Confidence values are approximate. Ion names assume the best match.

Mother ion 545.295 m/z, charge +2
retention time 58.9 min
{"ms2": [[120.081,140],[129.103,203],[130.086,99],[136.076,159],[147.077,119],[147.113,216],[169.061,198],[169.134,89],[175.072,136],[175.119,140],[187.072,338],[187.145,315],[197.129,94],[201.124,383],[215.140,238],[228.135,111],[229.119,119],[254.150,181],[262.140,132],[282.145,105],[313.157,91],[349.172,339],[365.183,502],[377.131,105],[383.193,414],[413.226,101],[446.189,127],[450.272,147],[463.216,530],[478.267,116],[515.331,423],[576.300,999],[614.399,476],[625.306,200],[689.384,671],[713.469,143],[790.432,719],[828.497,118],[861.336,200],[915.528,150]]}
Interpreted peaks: y1-H2O (129.103), y1-NH3 (130.086), y1 (147.113), b2-H2O (169.061), b2 (187.072), int(LT-CO) (187.145), int(LT-H2O) (197.129), int(LT) (215.140), int(LN) (228.135), y2 (262.140), b3-H2O (282.145), y3 (349.172), b4-H2O (383.193), y4-NH3 (446.189), y4 (463.216), y5 (576.300), y6 (689.384), y7 (790.432)
Rank 1: EGLTLLNSDK (0.99)
Chemical formula: C46H80N12O18
Monoisotopic mass: 1088.5714 Da
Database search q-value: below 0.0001
Protein match: Receptor expression-enhancing protein (zgc:101744, B0S784)
Location: 173-182
Species: Danio rerio
Neutral mass: 1088.575 Da
Stretches of unproven order: E1-G2

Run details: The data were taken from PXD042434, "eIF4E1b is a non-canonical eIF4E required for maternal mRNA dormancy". Sample origin: Danio rerio. The digest was prepared with trypsin. Spectra were acquired by HCD fragmentation.